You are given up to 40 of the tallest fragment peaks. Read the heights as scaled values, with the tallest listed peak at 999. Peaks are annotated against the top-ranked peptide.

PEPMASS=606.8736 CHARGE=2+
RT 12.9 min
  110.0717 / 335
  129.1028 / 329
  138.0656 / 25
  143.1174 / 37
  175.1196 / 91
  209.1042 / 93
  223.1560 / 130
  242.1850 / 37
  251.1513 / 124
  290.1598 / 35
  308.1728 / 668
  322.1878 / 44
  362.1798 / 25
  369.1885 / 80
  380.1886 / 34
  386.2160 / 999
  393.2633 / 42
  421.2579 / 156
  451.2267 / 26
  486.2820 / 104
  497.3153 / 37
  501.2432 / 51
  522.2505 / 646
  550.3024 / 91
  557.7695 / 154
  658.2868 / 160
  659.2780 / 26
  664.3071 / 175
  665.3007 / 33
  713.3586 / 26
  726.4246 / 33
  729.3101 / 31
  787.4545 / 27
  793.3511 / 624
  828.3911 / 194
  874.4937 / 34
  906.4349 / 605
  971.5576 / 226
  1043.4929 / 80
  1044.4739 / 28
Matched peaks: y1-H2O at 129.1028; b2 at 242.1850; y10++ at 486.2820; b5 at 497.3153; y8 at 787.4545; y9 at 874.4937; y10 at 971.5576
Peptide: IKPSATLAVNAK
Assignment confidence: high
Theoretical neutral mass: 1211.7238 Da | Precursor error: +7.3 ppm | Backbone bonds with an ion: 4 of 11 | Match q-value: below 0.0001 | Protein: Aminotransferase (aspB, Q725H3) | Taxon: Nitratidesulfovibrio vulgaris | Observed mass: 1211.733 Da | Residues whose order the peaks leave open: I1-K2, T6-K12
Further peaks fit a co-eluting peptide: VAHIEYDPNR (2+, m/z 607.31): y1 at 175.1196; b3 at 308.1728; y3 at 386.2160; b4 at 421.2579; y4 at 501.2432; b5 at 550.3024; y5 at 664.3071; b6 at 713.3586; y6 at 793.3511; b7 at 828.3911; y7 at 906.4349; y8 at 1043.4929

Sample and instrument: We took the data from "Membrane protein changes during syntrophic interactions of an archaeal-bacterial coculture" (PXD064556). Species listed for the study: Nitratidesulfovibrio vulgaris str. Hildenborough and Methanococcus maripaludis S2. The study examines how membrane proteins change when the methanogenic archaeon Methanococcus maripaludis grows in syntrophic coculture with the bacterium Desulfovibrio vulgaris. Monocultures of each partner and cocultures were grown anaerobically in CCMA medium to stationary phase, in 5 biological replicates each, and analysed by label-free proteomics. The sample: material: whole cells; medium: CCMA medium, anaerobic, 37 °C; time: stationary phase. Digestion of the proteins employed trypsin. Tandem mass spectra were obtained on Orbitrap Exploris 480 by means of HCD fragmentation.